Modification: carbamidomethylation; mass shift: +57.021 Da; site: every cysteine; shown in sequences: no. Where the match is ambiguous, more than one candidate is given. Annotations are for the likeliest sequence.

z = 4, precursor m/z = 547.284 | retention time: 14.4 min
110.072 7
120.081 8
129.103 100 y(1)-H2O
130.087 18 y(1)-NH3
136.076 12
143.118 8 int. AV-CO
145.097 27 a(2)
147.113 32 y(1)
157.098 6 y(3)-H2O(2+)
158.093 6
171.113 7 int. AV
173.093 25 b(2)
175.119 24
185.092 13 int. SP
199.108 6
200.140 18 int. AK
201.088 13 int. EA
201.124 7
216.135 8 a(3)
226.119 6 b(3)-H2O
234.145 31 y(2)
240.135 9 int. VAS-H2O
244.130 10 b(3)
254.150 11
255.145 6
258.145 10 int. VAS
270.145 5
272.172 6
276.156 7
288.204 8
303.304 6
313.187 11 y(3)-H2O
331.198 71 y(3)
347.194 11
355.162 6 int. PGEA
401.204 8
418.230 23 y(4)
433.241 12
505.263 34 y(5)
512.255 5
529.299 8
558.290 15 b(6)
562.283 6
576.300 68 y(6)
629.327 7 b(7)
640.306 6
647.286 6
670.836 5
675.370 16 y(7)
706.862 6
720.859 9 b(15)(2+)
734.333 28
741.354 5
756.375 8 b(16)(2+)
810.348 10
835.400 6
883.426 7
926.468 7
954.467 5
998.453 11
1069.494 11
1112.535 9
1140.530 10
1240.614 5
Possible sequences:
  TAAKGEATAERPGEAAVASSPSK	firm, 99%
Modified residues: none
Chemical formula: C90H152N28O35
Explained intensity: 66%
Bond coverage: 12 of 22
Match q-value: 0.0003
From protein: Myristoylated alanine-rich C-kinase substrate (Marcks, P26645)
Location: 8-30
Protein's organism: Mus musculus
Order not shown by the fragments: T1-A2, K4-E6, T8-A15

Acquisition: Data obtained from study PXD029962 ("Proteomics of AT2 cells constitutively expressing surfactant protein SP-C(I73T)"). The sample under study is from Mus musculus. Experimental condition: strain: C57BL/6J; material: isolated lung alveolar type 2 cells; genotype: Sftpc I73T knock-in (I73T/CreERT). Digestion protease: trypsin. Acquisition: HCD on Q Exactive HF.